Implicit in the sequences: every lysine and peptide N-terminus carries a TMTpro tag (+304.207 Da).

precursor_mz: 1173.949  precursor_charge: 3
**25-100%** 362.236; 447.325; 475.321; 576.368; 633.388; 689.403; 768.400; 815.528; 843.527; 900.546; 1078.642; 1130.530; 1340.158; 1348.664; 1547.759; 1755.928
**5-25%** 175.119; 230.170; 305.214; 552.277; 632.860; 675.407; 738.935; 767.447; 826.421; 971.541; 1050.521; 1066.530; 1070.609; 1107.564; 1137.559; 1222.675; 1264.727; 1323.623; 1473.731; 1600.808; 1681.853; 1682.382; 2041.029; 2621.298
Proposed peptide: GLTGPIGP[+15.9949]P[+15.9949]GPAGAP[+15.9949]GDKGEAGPSGPP[+15.9949]GPTGAR
Probability: 15%
Other contenders: GLTGPIGPP[+15.9949]GP[+15.9949]AGAP[+15.9949]GDKGEAGPSGPP[+15.9949]GPTGAR, probability 15%
Neutral mass: 3518.825 Da
Marked peaks, taking the likeliest candidate: 175.119 -> y1+, 305.214 -> tag ion, 362.236 -> b1+, 447.325 -> a2+, 475.321 -> b2+, 576.368 -> b3+, 633.388 -> b4+, 768.400 -> y8+, 815.528 -> a6+, 843.527 -> b6+, 900.546 -> b7+, 1066.530 -> y12+, 1137.559 -> y13+, 1323.623 -> y15+, 1600.808 -> b30-NH3++, 1755.928 -> y16+, 2041.029 -> y19+

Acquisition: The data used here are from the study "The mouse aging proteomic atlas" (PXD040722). The sample is from Mus musculus. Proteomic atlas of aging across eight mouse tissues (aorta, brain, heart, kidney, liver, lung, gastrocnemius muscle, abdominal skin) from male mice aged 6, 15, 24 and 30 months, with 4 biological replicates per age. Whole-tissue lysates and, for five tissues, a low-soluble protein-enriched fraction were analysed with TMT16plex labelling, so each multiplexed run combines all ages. Experimental condition: strain: C57BL/6J; genotype: wild type; mixed in run: ages 6, 15, 24 and 30 months. The proteins were cleaved with trypsin. These spectra were measured on Orbitrap Fusion Lumos.